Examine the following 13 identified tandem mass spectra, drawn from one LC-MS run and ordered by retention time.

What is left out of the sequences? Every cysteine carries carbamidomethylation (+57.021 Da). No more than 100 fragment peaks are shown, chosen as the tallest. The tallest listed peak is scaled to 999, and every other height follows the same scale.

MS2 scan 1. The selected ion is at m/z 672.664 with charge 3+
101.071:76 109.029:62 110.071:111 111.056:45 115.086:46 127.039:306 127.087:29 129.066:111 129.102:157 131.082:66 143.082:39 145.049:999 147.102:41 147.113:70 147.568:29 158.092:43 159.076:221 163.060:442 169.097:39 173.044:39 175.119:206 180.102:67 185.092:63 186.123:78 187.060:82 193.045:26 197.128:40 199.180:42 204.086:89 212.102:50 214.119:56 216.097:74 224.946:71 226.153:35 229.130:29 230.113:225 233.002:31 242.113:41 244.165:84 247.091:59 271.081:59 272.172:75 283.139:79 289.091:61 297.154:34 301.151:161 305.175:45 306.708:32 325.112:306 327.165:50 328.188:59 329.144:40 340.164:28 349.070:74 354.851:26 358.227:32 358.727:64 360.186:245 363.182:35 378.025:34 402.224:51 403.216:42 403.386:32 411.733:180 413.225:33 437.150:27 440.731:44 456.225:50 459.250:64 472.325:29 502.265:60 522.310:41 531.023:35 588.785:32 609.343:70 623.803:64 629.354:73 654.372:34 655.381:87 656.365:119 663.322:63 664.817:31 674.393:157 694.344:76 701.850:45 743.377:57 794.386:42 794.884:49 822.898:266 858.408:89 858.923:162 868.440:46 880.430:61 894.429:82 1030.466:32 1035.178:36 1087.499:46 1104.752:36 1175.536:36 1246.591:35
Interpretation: SAAAAGGGAGVAGTHHSSLHGSR
Chance of being right: 99%
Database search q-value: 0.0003
Peak assignments: 110.071 H immonium, 131.082 a2, 158.092 y1-NH3, 159.076 b2, 175.119 y1, 212.102 b3-H2O, 214.119 internal-AAA, 230.113 b3, 283.139 b4-H2O, 301.151 b4, 363.182 y7-H2O++, 440.731 y8++, 456.225 y4, 623.803 y12++, 664.817 y13-NH3++, 701.850 y14++, 743.377 y7, 794.386 y17++, 794.884 y17++ M+1, 822.898 y18++, 858.408 y19++, 880.430 y8, 1246.591 y12

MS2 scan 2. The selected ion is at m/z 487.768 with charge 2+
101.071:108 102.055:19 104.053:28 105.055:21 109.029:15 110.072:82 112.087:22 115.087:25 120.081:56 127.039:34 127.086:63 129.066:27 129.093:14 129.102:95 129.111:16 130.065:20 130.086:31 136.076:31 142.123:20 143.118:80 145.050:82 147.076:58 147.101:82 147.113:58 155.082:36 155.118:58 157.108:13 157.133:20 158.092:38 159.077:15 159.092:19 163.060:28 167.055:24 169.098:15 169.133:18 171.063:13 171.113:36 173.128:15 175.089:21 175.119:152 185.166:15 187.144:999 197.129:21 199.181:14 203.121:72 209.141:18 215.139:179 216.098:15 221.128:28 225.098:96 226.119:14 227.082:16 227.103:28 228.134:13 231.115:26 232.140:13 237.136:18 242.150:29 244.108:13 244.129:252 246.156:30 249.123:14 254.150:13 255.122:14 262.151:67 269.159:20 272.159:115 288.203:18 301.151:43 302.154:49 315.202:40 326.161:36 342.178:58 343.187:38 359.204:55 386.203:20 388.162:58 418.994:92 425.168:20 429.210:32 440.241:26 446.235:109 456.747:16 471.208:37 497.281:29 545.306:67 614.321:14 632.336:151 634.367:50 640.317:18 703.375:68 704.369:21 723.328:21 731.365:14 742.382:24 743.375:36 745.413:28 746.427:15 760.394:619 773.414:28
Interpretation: TLGASVSPSR
Chance of being right: 99%
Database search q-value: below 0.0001
Peak assignments: 101.071 internal-GA-CO, 112.087 R-NH3 immonium, 129.066 internal-GA, 143.118 internal-LG-CO, 157.108 y1-H2O, 158.092 y1-NH3, 159.077 internal-AS, 171.113 internal-LG, 175.119 y1, 187.144 a2, 197.129 b2-H2O, 215.139 b2, 216.098 internal-GAS, 242.150 internal-LGA, 254.150 b3-H2O, 262.151 y2, 272.159 b3, 342.178 y3-NH3, 343.187 y7-H2O++, 359.204 y3, 429.210 y4-NH3, 446.235 y4, 545.306 y5, 614.321 y6-H2O, 632.336 y6, 703.375 y7, 742.382 y8-H2O, 743.375 y8-NH3, 760.394 y8

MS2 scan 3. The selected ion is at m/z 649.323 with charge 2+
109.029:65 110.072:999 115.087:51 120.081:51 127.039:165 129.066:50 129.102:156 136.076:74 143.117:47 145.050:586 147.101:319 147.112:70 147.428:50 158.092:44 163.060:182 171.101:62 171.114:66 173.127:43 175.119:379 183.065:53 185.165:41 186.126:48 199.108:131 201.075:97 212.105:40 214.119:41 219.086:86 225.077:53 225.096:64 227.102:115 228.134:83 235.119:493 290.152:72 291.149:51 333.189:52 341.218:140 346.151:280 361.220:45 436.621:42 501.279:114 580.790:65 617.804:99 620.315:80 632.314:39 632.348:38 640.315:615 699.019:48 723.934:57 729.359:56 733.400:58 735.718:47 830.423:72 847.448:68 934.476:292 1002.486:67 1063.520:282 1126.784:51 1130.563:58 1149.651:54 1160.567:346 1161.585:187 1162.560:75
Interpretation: HPESNLCVSVR
Chance of being right: 99%
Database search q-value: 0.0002
Peak assignments: 110.072 H immonium, 158.092 y1-NH3, 175.119 y1, 199.108 internal-PE-CO, 227.102 internal-PE, 228.134 internal-NL, 235.119 b2, 346.151 b3-H2O, 361.220 y3, 580.790 y10++, 620.315 y5, 640.315 precursor-H2O++, 733.400 y6, 830.423 y7-NH3, 847.448 y7, 934.476 y8, 1063.520 y9, 1160.567 y10

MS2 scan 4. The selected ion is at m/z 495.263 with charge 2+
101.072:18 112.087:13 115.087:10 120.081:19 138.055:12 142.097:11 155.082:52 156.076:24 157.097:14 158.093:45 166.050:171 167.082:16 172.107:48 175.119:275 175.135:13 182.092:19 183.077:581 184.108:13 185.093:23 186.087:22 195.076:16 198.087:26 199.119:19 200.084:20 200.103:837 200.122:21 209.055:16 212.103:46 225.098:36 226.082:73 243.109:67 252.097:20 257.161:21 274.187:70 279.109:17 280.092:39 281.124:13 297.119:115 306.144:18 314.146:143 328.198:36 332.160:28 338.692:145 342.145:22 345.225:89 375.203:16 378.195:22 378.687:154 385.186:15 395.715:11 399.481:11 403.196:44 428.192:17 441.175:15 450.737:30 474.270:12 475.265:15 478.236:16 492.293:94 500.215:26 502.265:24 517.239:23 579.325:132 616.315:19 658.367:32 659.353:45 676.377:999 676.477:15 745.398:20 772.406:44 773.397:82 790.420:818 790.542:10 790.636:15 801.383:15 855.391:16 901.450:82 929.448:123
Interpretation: AQNPSFAVR
Chance of being right: 99%
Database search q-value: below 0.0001
Peak assignments: 101.072 Q immonium, 112.087 R-NH3 immonium, 120.081 F immonium, 157.097 internal-PS-CO, 158.093 y1-NH3, 167.082 internal-PS-H2O, 172.107 a2, 175.119 y1, 182.092 b2-H2O, 183.077 b2-NH3, 184.108 internal-NP-CO, 185.093 internal-PS, 200.103 b2, 212.103 internal-NP, 243.109 internal-QN, 257.161 y2-NH3, 274.187 y2, 297.119 b3-NH3, 306.144 internal-SFA, 314.146 b3, 328.198 y3-NH3, 332.160 internal-PSF, 338.692 y6++, 345.225 y3, 395.715 y7++, 403.196 internal-PSFA, 450.737 y8-H2O++, 475.265 y4-NH3, 492.293 y4, 502.265 internal-PSFAV, 579.325 y5, 658.367 y6-H2O, 659.353 y6-NH3, 676.377 y6, 772.406 y7-H2O, 773.397 y7-NH3, 790.420 y7, 901.450 y8-NH3

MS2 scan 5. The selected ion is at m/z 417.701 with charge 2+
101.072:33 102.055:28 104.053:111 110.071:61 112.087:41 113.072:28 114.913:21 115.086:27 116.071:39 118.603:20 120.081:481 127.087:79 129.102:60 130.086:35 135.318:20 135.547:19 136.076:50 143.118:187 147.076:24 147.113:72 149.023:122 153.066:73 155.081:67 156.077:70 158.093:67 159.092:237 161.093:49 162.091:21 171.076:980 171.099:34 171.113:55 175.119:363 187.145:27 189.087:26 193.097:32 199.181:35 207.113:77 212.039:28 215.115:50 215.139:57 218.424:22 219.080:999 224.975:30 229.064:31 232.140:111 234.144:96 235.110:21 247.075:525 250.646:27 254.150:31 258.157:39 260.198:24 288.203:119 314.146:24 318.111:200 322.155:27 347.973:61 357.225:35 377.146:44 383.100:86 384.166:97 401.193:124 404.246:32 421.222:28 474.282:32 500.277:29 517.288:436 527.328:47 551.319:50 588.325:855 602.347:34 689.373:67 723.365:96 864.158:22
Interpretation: DMAVWGR
Chance of being right: 85%
Lower-ranked matches: something else, probability 15%
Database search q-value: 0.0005
Peak assignments: 104.053 M immonium, 112.087 R-NH3 immonium, 143.118 internal-AV-CO, 158.093 y1-NH3, 159.092 W immonium, 171.113 internal-AV, 175.119 y1, 215.115 y2-NH3, 219.080 a2, 229.064 b2-H2O, 232.140 y2, 247.075 b2, 318.111 b3, 401.193 y3-NH3, 517.288 y4, 588.325 y5

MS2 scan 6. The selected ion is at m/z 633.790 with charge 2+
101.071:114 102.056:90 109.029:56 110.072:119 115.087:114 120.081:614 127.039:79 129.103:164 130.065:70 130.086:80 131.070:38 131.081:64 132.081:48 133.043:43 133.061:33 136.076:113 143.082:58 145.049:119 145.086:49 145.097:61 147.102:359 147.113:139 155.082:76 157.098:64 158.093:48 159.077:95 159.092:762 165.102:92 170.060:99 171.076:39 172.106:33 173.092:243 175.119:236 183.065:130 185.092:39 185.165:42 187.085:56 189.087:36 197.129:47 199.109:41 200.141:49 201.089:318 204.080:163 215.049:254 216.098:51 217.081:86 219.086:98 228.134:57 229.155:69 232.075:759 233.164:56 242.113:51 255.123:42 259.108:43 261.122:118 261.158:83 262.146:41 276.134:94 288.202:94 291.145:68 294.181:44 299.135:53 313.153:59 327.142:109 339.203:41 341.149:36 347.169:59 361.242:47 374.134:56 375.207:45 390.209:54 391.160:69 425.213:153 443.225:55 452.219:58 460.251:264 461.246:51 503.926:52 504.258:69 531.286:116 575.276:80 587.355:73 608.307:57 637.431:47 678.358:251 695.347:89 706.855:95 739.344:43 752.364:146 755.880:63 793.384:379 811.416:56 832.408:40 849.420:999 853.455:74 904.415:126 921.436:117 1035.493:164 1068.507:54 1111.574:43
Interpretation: ACWPGSFASQR
Chance of being right: 99%
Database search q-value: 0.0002
Peak assignments: 101.071 Q immonium, 120.081 F immonium, 133.043 C(cam) immonium, 158.093 y1-NH3, 159.092 W immonium, 175.119 y1, 204.080 a2, 232.075 b2, 242.113 internal-PGS, 390.209 y3, 425.213 y8++, 461.246 y4, 608.307 y5, 695.347 y6, 752.364 y7, 849.420 y8, 1035.493 y9

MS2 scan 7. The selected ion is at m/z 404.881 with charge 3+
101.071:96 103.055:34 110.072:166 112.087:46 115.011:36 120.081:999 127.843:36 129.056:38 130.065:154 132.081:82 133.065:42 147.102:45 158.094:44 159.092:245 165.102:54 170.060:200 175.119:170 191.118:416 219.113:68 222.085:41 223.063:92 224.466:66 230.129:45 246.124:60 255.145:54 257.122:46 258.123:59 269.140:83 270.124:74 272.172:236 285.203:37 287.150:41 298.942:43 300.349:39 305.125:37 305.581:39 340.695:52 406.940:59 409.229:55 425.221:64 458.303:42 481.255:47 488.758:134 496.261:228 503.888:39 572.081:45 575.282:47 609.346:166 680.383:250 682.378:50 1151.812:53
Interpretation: AFQWALSHPR
Chance of being right: 99%
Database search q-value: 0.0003
Peak assignments: 101.071 Q immonium, 110.072 H immonium, 112.087 R-NH3 immonium, 120.081 F immonium, 158.094 y1-NH3, 159.092 W immonium, 175.119 y1, 191.118 a2, 219.113 b2, 230.129 internal-WA-CO, 255.145 y2-NH3, 258.123 internal-WA, 272.172 y2, 340.695 y6++, 409.229 y3, 425.221 y7-NH3++, 488.758 y8-H2O++, 496.261 y4, 609.346 y5, 680.383 y6

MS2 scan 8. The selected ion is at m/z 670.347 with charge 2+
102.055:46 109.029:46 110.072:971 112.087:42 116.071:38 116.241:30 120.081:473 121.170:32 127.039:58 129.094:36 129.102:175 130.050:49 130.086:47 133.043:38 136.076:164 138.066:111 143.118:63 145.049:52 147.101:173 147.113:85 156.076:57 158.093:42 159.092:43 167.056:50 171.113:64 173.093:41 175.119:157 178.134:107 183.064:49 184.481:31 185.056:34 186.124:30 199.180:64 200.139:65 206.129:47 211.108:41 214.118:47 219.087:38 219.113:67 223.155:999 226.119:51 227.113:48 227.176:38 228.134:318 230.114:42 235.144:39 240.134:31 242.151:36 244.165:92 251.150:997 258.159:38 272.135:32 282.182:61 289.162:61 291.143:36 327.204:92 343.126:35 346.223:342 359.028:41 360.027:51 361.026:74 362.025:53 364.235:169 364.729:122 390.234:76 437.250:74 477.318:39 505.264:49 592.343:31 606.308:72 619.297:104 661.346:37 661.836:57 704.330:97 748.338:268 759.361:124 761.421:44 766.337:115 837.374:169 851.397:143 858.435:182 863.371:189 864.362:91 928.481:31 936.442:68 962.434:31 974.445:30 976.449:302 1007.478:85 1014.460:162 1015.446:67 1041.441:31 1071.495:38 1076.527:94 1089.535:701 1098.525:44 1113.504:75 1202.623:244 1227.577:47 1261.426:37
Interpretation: HLLLDECGLGGR
Chance of being right: 99%
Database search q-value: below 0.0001
Peak assignments: 102.055 E immonium, 110.072 H immonium, 112.087 R-NH3 immonium, 133.043 C(cam) immonium, 143.118 internal-GL-CO, 158.093 y1-NH3, 171.113 internal-GL, 175.119 y1, 199.180 internal-LL-CO, 223.155 a2, 227.176 internal-LL, 228.134 internal-GLG, 251.150 b2, 272.135 y3-NH3, 289.162 y3, 346.223 b3-H2O, 364.235 b3, 477.318 b4, 592.343 b5, 619.297 y6, 661.346 precursor-H2O++, 661.836 precursor-NH3++, 748.338 y7, 863.371 y8, 976.449 y9, 1089.535 y10, 1202.623 y11

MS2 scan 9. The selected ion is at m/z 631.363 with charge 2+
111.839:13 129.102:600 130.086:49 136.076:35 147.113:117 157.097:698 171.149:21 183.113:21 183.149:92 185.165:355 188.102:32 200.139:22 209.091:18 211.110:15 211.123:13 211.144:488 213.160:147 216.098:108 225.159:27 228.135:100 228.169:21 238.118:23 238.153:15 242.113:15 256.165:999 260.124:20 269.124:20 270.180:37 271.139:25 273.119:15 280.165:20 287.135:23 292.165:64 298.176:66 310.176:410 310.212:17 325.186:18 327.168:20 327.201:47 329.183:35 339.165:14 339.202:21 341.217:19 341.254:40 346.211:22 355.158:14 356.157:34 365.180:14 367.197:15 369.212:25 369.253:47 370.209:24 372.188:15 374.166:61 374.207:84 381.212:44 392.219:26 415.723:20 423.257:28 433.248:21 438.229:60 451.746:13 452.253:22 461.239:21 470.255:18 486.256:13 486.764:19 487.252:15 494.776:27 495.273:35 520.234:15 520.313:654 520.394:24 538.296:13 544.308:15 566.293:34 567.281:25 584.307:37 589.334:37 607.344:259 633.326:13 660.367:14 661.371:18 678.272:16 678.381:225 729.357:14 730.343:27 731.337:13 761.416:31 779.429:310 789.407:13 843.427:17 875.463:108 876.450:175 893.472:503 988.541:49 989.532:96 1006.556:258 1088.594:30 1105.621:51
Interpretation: GVVLNTASPIYK
Chance of being right: 99%
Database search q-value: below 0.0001
Peak assignments: 129.102 a2, 130.086 y1-NH3, 136.076 Y immonium, 147.113 y1, 157.097 b2, 183.149 internal-PI-CO, 185.165 internal-VL-CO, 188.102 internal-NT-CO, 200.139 internal-LN-CO, 211.144 internal-PI, 213.160 internal-VL, 216.098 internal-NT, 228.135 internal-LN, 228.169 a3, 238.153 b3-H2O, 242.113 internal-TAS-H2O, 256.165 b3, 260.124 internal-TAS, 269.124 internal-NTA-H2O, 280.165 internal-SPI-H2O, 287.135 internal-NTA, 292.165 y2-H2O, 298.176 internal-SPI, 310.176 y2, 327.201 internal-VLN, 329.183 internal-LNT, 341.254 a4, 369.212 internal-ASPI, 369.253 b4, 374.166 internal-NTAS, 374.207 internal-PIY, 381.212 y7-H2O++, 423.257 y3, 438.229 y8-H2O++, 461.239 internal-SPIY, 494.776 y9-H2O++, 495.273 y9-NH3++, 520.313 y4, 544.308 y10-H2O++, 589.334 y5-H2O, 607.344 y5, 660.367 y6-H2O, 678.381 y6, 761.416 y7-H2O, 779.429 y7, 875.463 y8-H2O, 876.450 y8-NH3, 893.472 y8, 988.541 y9-H2O, 989.532 y9-NH3, 1006.556 y9, 1088.594 y10-NH3, 1105.621 y10

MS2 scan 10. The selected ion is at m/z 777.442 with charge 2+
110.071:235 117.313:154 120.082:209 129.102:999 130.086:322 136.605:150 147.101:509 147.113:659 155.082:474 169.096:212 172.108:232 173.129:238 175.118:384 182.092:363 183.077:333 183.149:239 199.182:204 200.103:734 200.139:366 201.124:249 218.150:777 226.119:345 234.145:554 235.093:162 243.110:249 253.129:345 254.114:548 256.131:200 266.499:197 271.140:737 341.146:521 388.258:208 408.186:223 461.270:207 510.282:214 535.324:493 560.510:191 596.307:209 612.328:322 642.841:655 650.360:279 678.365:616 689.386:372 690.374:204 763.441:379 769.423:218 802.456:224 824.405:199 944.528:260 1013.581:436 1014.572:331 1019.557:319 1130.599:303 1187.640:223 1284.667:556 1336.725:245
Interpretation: KANQVHIIDFGLAK
Chance of being right: 99%
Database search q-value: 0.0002
Peak assignments: 110.071 H immonium, 120.082 F immonium, 129.102 y1-H2O, 130.086 y1-NH3, 147.113 y1, 200.139 b2, 201.124 y2-NH3, 218.150 y2, 388.258 y4, 510.282 b9++, 535.324 y5, 612.328 b11++, 650.360 y6, 678.365 b6, 763.441 y7, 1013.581 y9, 1019.557 b9, 1336.725 b12
Probably co-isolated: QAAPGADAAIIDQVSK (2+), giving 200.103 b2, 234.145 y2, 271.140 b3, 461.270 y4, 689.386 y6, 1130.599 y11

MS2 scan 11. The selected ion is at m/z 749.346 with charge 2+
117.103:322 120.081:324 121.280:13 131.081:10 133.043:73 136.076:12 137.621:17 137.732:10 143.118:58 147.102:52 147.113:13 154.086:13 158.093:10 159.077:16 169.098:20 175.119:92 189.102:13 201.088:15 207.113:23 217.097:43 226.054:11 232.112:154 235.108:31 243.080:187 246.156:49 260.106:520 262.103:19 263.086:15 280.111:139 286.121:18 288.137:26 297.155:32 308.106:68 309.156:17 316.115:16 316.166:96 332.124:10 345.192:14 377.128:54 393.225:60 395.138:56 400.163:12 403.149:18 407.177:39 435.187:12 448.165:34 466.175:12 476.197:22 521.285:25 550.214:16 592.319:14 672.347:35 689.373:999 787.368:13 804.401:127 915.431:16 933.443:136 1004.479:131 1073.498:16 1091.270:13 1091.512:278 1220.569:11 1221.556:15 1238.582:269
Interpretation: VCFSAEDPAQFAR
Chance of being right: 99%
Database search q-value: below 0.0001
Peak assignments: 120.081 F immonium, 131.081 internal-SA-CO, 133.043 C(cam) immonium, 158.093 y1-NH3, 159.077 internal-SA, 169.098 internal-PA, 175.119 y1, 201.088 internal-AE, 207.113 internal-FS-CO, 217.097 internal-FS-H2O, 232.112 a2, 235.108 internal-FS, 246.156 y2, 260.106 b2, 280.111 internal-CF-CO, 297.155 internal-PAQ, 308.106 internal-CF, 316.115 internal-AED, 345.192 y6++, 377.128 internal-CFS-H2O, 393.225 y3, 395.138 internal-CFS, 403.149 internal-SAED, 407.177 b3, 435.187 internal-FSAE, 466.175 internal-CFSA, 476.197 b4-H2O, 521.285 y4, 592.319 y5, 672.347 y6-NH3, 689.373 y6, 787.368 y7-NH3, 804.401 y7, 915.431 y8-H2O, 933.443 y8, 1004.479 y9, 1073.498 y10-H2O, 1091.512 y10, 1220.569 y11-H2O, 1221.556 y11-NH3, 1238.582 y11

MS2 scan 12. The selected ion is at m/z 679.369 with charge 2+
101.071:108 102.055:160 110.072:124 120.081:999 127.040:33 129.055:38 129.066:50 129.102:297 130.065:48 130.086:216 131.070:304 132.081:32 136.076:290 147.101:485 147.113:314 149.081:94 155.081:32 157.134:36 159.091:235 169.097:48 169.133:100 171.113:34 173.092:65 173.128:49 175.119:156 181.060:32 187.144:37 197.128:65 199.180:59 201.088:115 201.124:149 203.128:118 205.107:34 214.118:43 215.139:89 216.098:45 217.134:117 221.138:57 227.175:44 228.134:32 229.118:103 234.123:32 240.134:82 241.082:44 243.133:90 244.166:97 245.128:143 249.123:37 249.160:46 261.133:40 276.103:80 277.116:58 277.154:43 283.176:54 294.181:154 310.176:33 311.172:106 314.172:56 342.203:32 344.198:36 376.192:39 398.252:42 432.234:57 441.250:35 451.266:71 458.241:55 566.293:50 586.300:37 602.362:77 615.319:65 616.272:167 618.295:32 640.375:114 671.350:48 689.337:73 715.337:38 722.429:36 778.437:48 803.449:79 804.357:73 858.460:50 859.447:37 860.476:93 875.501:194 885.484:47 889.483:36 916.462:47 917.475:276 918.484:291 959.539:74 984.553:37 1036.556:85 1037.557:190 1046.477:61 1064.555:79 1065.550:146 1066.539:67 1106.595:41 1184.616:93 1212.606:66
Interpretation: RIQLEYNFFK
Chance of being right: 99%
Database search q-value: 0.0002
Peak assignments: 101.071 Q immonium, 102.055 E immonium, 120.081 F immonium, 129.102 y1-H2O, 130.086 y1-NH3, 136.076 Y immonium, 147.113 y1, 277.154 y2-NH3, 294.181 y2, 398.252 b3, 441.250 y3, 640.375 b5, 803.449 b6, 917.475 b7, 918.484 b7 M+1, 1036.556 a8, 1064.555 b8

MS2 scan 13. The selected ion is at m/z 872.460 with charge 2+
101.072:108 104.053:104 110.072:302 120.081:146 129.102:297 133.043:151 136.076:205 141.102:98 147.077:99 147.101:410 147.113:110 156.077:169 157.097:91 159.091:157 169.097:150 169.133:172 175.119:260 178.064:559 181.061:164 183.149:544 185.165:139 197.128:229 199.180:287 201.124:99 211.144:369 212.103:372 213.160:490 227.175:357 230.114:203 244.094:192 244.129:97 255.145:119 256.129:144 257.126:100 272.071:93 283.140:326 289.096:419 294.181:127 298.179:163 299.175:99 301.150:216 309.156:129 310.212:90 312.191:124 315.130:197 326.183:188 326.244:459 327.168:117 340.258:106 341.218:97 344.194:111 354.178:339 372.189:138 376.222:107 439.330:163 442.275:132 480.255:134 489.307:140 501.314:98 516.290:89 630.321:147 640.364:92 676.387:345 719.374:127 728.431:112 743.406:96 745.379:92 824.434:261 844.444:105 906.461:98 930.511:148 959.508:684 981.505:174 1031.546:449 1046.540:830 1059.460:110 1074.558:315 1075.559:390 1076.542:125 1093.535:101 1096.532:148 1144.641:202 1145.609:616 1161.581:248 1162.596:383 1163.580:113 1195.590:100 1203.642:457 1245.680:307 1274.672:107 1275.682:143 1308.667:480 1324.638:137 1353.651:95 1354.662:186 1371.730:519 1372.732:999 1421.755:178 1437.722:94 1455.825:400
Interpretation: CQPLTITSDVLVQNR
Chance of being right: 90%
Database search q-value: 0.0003
Peak assignments: 101.072 Q immonium, 133.043 a1, 175.119 y1, 272.071 b2-NH3, 289.096 b2, 516.290 y4, 728.431 y6, 930.511 y8, 1031.546 y9, 1144.641 y10, 1245.680 y11, 1437.722 b13-H2O, 1455.825 y13

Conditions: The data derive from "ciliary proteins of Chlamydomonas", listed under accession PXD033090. Sample origin: Chlamydomonas reinhardtii. The study asks how different transition zone proteins control the protein composition of cilia in Chlamydomonas reinhardtii. Cilia were isolated from wild type and three transition zone mutants (tctn1, cep290, nphp4) and profiled by label-free proteomics. Recorded for this sample: strain: 21gr (CC-1690, mt+); genotype: wild type; material: cilia. Proteins were cut into peptides with trypsin. Fragmentation: HCD; instrument: Q Exactive HF.